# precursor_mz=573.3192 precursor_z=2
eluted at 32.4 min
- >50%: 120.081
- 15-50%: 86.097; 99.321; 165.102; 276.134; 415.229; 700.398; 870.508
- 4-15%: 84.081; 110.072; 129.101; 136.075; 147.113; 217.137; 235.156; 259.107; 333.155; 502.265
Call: FQGIVVSPNGK, probability 0.99
Mods: none; Formula: C52H84N14O15; Theoretical neutral mass: 1144.6241 Da; Mass error: -0.2 ppm; Explained intensity: 78%; From protein: 18S rRNA aminocarboxypropyltransferase (TSR3, Q12094); Position in protein: 81-91; Order not fixed by the main ion series: F1-Q2, P8-G10
Peak assignments: 120.081 F immonium, 86.097 L/I immonium, 415.229 y4, 276.134 b2, 700.398 y7, 870.508 y9, 502.265 y5, 129.101 y1-H2O, 147.113 y1, 333.155 b3, 84.081 K-NH3 immonium, 259.107 b2-NH3

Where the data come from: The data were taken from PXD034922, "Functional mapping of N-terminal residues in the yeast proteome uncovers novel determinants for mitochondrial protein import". Species of origin: Saccharomyces cerevisiae. Recorded for this sample: strain: BY4741; material: cells; genotype: ARD1-protein A tagged; treatment: bait Ard1p (NatA); extract: IgG affinity purification of translating ribosomes (sel-TRAP). Cleaved with trypsin. Instrument = Q Exactive; fragmentation = HCD.